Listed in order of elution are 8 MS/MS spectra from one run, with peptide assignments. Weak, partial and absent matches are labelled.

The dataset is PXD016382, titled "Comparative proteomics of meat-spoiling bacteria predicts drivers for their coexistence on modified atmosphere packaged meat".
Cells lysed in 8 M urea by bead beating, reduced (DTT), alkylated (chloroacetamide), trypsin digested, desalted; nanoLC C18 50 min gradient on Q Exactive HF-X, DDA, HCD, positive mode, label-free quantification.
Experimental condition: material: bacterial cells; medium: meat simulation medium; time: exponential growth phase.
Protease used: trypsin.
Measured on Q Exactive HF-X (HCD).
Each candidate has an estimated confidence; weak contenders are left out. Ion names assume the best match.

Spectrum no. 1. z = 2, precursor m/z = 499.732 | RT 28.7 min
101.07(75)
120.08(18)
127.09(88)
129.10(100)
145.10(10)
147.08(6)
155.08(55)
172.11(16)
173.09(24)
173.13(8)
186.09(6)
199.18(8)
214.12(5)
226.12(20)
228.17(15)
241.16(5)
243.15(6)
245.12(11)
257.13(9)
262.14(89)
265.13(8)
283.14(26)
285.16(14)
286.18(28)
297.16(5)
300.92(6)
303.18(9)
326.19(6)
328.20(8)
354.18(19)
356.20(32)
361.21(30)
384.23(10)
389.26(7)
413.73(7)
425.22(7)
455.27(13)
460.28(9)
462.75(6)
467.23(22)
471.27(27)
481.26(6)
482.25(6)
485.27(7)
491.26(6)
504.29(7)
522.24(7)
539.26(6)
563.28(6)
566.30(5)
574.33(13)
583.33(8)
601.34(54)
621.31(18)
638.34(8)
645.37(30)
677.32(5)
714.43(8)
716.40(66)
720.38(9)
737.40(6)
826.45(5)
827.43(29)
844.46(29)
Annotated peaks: 563.28 [y5] | 677.32 [y6] | 147.08 [a2] | 120.08 [F immonium]
Best match: SSFNN(deam)VDSK [unlikely]
Neutral mass: 997.449 Da

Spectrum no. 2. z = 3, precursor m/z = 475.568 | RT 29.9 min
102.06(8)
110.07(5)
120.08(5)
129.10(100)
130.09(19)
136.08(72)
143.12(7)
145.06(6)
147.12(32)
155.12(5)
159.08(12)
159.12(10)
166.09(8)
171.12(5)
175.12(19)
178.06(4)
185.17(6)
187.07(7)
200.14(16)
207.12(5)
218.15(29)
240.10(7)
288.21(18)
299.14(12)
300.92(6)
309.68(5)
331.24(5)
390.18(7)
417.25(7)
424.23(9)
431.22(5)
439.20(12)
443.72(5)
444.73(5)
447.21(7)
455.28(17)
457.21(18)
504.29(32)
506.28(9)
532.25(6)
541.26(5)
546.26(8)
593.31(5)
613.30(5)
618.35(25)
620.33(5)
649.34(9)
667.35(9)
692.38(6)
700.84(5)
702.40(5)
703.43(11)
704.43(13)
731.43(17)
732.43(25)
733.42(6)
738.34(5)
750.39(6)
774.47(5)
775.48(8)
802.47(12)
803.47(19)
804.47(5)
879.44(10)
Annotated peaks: nothing assigned
Best match: no reliable match
Neutral mass: 1423.682 Da

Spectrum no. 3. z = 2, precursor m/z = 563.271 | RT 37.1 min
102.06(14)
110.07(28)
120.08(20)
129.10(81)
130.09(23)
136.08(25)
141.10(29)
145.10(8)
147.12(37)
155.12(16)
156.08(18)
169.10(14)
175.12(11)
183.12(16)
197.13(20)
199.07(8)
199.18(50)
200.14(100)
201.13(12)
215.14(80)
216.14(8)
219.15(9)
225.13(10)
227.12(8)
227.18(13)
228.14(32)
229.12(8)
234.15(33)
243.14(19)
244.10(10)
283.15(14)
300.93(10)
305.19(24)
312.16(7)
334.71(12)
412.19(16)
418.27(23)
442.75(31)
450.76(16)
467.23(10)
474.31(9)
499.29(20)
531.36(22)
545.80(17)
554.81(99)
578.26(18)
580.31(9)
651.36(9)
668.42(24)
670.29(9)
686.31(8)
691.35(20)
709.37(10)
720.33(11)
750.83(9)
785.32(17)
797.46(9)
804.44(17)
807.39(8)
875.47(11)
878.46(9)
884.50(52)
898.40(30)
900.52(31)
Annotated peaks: 156.08 [y1] | 227.12 [y2] | 670.29 [y6] | 785.32 [y7] | 898.40 [y8] | 228.14 [b2] | 200.14 [a2] | 102.06 [E immonium] | 110.07 [H immonium]
Best match: NILDEENAAH [probable]
Formula: C46H72N14O19 | Calculated mass: 1124.5098 Da | Organism: Brochothrix thermosphacta | Neutral mass: 1124.527 Da

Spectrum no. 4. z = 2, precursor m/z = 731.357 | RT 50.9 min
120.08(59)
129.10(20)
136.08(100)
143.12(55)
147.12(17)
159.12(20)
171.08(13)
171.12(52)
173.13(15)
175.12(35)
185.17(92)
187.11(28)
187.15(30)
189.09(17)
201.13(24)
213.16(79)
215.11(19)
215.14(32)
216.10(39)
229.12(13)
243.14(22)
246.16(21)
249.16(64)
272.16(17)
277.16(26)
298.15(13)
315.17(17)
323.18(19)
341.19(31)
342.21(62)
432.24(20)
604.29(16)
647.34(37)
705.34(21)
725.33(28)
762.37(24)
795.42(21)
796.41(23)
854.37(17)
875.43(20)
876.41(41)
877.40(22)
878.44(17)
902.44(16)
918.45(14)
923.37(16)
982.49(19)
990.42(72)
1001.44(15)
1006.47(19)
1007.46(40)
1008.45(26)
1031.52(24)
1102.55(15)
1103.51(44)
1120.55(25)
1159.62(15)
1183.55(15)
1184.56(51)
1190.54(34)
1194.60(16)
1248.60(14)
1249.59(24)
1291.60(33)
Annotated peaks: 175.12 [y1] | 246.16 [y2] | 432.24 [y3] | 604.29 [y5] | 705.34 [y6] | 990.42 [y9] | 1103.51 [y10] | 1190.54 [y11] | 1291.60 [y12] | 171.12 [b2] | 272.16 [b3] | 341.19 [b4-18] | 143.12 [a2] | 298.15 [int. SID(-h2o)]
Best match: AVTSID(-h2o)GMTGDWAR [likely]
Neutral mass: 1460.699 Da

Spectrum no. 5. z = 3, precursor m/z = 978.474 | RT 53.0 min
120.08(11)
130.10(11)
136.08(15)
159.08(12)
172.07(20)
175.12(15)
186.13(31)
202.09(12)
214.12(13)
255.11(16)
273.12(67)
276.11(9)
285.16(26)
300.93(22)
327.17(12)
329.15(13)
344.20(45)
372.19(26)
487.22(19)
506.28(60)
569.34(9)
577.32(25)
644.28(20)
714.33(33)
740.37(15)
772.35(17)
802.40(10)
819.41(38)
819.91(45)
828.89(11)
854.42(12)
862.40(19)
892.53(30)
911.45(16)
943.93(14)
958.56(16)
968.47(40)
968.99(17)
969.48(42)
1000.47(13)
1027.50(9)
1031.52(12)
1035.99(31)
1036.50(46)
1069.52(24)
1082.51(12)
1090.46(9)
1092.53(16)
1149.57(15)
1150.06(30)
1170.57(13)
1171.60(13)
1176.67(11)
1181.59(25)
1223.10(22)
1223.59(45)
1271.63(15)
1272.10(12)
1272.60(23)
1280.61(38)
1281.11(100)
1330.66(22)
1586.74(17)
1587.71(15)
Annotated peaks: 175.12 [y1] | 506.28 [y4] | 577.32 [y5] | 740.37 [y6] | 854.42 [y7] | 911.45 [y8] | 968.47 [y9] | 1069.52 [y10] | 1170.57 [y11] | 1271.63 [y12] | 1586.74 [y15] | 862.40 [y16(2+)] | 943.93 [y17(2+)] | 1000.47 [y18(2+)] | 1035.99 [y19(2+)] | 1092.53 [y20(2+)] | 1149.57 [y21(2+)] | 1223.10 [y22(2+)] | 1280.61 [y23(2+)] | 159.08 [b2] | 273.12 [b3] | 372.19 [b4] | 487.22 [b5] | 1272.10 [y23-17(2+)] | 255.11 [b3-18] | 344.20 [a4] | 329.15 [int. NVD] | 120.08 [F immonium] | 136.08 [Y immonium] | 969.48 [y9 isotope] | 1036.50 [y19(2+) isotope] | 1272.60 [y23-17(2+) isotope] | 1281.11 [y23(2+) isotope]
Best match: ASNVDFNIALYHGEETTTGGNYAPFSR isolated at M+2 [probable] / ASNVDFN(deam)IALYHGEETTTGGNYAPFSR isolated at M+1 [unlikely]
A deamidated peptide is hard to tell from a heavier isotope of the unmodified one.
Formula: C129H187N35O44 | Calculated mass: 2930.3471 Da | Neutral mass: 2932.400 Da (M+2 peak)

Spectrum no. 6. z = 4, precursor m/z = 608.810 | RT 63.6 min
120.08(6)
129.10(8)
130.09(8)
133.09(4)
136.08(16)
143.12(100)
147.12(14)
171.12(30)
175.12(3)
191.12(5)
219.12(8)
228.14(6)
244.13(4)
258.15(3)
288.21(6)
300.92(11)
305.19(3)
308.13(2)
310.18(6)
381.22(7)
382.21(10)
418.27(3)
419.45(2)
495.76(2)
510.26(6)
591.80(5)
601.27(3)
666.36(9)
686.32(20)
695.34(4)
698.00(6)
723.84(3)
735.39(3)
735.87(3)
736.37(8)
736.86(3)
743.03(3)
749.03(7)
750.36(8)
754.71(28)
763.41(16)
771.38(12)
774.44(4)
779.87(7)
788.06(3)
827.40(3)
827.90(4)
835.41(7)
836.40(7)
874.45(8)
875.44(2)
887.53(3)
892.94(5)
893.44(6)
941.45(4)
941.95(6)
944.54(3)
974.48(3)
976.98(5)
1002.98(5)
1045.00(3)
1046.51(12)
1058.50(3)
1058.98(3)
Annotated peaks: 147.12 [y1] | 310.18 [y2] | 381.22 [y3] | 510.26 [y4] | 666.36 [y6] | 763.41 [y7] | 382.21 [y7(2+)] | 836.40 [y15(2+)] | 892.94 [y16(2+)] | 974.48 [y17(2+)] | 1002.98 [y18(2+)] | 1046.51 [y19(2+)] | 171.12 [b2] | 228.14 [b3] | 129.10 [y1-18] | 130.09 [y1-17] | 874.45 [y8-17] | 827.40 [y15-18(2+)] | 827.90 [y15-17(2+)] | 143.12 [a2] | 258.15 [int. GLS] | 308.13 [int. SGY] | 120.08 [F immonium] | 136.08 [Y immonium] | 893.44 [y16(2+) isotope]
Best match: AVGLSGYLLGVNPFDQPGVEAYK plus a calcium ion in place of two protons (+37.947 Da), site not determined [probable]
Organism: Brochothrix thermosphacta | Neutral mass: 2431.211 Da

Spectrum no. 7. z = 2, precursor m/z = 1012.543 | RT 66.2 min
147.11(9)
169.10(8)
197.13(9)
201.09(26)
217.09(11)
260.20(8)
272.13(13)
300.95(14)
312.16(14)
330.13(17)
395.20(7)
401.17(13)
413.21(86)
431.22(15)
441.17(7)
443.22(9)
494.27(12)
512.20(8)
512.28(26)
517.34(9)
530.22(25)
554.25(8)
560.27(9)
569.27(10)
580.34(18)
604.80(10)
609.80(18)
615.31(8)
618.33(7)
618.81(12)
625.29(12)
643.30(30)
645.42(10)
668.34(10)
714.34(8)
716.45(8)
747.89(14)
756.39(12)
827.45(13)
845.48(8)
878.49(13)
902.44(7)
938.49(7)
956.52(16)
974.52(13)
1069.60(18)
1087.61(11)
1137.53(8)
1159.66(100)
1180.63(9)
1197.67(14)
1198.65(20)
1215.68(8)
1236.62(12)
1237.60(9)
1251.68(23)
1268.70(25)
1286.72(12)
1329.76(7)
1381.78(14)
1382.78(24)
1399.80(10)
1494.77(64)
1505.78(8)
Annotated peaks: nothing assigned
Best match: no confident match
Neutral mass: 2023.071 Da

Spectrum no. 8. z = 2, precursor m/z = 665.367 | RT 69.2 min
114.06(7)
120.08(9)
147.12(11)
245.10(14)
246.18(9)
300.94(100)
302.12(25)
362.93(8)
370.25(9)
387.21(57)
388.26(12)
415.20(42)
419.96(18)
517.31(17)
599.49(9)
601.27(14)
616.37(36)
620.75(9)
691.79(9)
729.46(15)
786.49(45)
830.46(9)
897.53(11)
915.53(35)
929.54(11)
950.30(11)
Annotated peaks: 147.12 [y1] | 388.26 [y3] | 517.31 [y4] | 616.37 [y5] | 729.46 [y6] | 786.49 [y7] | 915.53 [y8] | 245.10 [b2] | 302.12 [b3] | 415.20 [b4] | 601.27 [b6] | 370.25 [y3-18] | 897.53 [y8-18] | 387.21 [a4] | 120.08 [F immonium]
Best match: FN(-nh3)GIEGLVEQLK [likely]
Neutral mass: 1328.719 Da